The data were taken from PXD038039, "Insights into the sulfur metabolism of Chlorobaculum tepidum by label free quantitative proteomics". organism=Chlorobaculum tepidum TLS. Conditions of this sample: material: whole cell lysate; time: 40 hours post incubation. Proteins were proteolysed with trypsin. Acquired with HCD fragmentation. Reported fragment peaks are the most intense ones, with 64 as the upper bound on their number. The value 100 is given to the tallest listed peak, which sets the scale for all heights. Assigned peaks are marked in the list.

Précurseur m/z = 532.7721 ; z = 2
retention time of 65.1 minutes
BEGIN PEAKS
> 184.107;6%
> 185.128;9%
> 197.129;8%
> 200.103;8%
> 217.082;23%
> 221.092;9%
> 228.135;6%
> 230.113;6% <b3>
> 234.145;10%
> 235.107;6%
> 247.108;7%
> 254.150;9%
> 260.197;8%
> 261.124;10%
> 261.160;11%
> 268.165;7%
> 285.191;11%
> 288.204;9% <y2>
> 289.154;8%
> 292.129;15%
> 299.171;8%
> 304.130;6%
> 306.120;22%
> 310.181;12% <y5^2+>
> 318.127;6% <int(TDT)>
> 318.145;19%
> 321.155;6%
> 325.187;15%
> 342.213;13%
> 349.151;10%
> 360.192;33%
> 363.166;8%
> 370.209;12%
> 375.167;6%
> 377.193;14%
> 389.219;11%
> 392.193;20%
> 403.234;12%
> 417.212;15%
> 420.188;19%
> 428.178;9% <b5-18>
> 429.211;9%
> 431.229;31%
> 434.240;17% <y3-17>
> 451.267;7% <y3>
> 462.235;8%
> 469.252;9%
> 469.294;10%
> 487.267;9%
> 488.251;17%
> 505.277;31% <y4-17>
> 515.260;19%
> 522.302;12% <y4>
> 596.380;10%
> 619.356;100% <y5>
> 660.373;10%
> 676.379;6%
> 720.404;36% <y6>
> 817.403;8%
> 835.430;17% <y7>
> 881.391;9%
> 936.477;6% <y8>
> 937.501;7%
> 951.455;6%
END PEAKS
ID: GATDTPAYLR
Match probability: 0.99
Could also be: nothing close
Modified residues: none | Molecular formula: C46H73N13O16 | Mass error: -0.2 ppm | Matched intensity: 31% | Cleavages seen: 7 of 9 | Protein match: Cell division protein FtsZ (ftsZ, Q8KGD8) | Protein positions: 417-426 | Organism: Chlorobaculum tepidum | Order not shown by the fragments: G1-A2, L9-R10